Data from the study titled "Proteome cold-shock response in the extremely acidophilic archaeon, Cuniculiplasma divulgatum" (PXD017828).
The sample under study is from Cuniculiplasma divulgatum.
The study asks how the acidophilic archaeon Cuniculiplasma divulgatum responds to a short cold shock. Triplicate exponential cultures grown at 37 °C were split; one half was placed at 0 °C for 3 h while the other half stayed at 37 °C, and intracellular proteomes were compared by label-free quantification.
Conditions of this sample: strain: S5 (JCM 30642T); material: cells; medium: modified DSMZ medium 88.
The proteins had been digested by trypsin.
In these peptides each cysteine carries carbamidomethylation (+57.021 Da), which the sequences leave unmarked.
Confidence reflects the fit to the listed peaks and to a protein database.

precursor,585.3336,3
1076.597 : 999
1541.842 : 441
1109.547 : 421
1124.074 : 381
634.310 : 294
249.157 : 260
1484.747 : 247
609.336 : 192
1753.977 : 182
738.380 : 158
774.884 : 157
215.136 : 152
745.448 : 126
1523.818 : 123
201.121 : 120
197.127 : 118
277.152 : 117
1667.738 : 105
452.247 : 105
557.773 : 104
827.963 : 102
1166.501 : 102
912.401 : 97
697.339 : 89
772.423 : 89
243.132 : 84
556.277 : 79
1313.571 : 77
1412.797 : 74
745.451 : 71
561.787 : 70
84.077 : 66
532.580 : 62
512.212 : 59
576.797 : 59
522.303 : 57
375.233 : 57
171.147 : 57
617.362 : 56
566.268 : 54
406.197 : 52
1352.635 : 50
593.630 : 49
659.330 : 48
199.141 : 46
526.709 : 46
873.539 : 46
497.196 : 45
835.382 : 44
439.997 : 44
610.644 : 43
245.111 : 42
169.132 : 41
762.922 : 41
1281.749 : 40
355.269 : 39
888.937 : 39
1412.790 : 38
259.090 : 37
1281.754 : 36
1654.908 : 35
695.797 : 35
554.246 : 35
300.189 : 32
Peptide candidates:
1) VIEMLTGHKPVLTTSK | 90%
Modified residues: none
Chemical formula: C78H136N20O23S
Error: -1.0 ppm
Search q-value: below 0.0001
Source protein: Large ribosomal subunit protein uL5 (rpl5, A0A1N5VXM5)
Organism: Cuniculiplasma divulgatum
Precursor neutral mass: 1752.979 Da
Interpreted peaks: 745.448 [y7] | 873.539 [y8] | 1281.754 [y12] | 1412.790 [y13] | 1541.842 [y14] | 1654.908 [y15] | 827.963 [y15²⁺] | 1523.818 [y14-H2O] | 1753.977 [prec]